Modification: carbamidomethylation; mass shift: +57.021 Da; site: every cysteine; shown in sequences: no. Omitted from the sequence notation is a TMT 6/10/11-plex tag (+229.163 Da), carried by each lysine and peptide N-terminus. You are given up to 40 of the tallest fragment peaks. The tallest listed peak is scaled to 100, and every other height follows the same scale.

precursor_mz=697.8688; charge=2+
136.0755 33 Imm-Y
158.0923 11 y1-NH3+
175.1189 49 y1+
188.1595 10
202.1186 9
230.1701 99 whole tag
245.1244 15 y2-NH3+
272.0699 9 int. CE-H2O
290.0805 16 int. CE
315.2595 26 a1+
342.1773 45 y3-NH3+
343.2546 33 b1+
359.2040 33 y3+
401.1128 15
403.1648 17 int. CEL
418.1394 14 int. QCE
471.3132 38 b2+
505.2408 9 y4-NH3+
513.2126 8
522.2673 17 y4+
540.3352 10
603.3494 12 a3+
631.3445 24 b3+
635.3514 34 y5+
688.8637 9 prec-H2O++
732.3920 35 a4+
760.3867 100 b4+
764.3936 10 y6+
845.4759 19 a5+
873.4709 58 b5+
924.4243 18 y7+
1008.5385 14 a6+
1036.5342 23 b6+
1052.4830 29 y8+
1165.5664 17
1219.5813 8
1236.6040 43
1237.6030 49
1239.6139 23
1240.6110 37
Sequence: LQCELYPSR
P(correct): 99%
Molecular formula: C58[13C]4H100N15[15N]O18S
Theoretical neutral mass: 1393.7227 Da
Precursor mass error: +0.3 ppm
Residues the ladder does not order: P7-S8

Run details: The sample derives from Rattus norvegicus. Sample conditions: material: whole brain. Protein cleavage by trypsin. The instrument in this experiment was Orbitrap Fusion; ions were fragmented by HCD.